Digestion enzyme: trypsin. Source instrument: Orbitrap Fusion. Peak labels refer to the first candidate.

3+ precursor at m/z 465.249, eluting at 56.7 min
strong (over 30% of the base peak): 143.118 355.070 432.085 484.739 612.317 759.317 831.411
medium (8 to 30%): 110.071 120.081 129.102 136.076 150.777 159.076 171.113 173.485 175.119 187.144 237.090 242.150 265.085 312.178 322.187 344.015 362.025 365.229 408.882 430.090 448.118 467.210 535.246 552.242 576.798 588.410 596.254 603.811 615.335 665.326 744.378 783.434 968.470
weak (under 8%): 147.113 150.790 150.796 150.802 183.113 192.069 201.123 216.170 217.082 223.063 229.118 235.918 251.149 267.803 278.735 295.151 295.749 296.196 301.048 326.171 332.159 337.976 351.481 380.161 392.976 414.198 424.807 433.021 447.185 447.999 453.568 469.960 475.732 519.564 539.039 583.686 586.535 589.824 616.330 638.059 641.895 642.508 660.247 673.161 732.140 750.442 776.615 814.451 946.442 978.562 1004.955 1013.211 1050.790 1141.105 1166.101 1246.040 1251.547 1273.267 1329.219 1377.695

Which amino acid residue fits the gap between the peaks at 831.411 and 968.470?
Taking the difference yields 137.059, in agreement with histidine (H), residue mass 137.059.

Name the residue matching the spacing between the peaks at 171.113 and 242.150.
The step is 71.037; alanine (A) has residue mass 71.037 and matches it.

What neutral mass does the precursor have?
First m/z − 1.00728, then × 3: 1392.725 Da.

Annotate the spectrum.
175.119 y1 +R; 312.178 y2 +H; 615.335 y5 +GFV; 744.378 y6 +E; 831.411 y7 +S; 968.470 y8 +H; 484.739 y8 2+; 576.798 y10 2+ +AL; 612.317 y11 2+ +A; 171.113 b2 +GL; 242.150 b3 +A; 295.151 y2-NH3; 475.732 y8-H2O 2+; 143.118 a2; 322.187 int(ALH); 110.071 Imm-H; 120.081 Imm-F

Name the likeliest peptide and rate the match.
GLAALHSEGFVHR
Confidence: 99%
Other candidates: none

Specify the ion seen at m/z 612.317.
m/z 612.317: y11 2+, the last 11 residues (AALHSEGFVHR), charge 2+.

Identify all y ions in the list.
y1, y2, y5, y6, y7, y8, y10 and y11.

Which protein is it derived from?
Protein kinase domain-containing protein (CHLRE_10g465000v5, A0A2K3DC66), residues 450 to 462; the same sequence is also encoded elsewhere (other genes: 2).

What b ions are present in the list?
b2 and b3.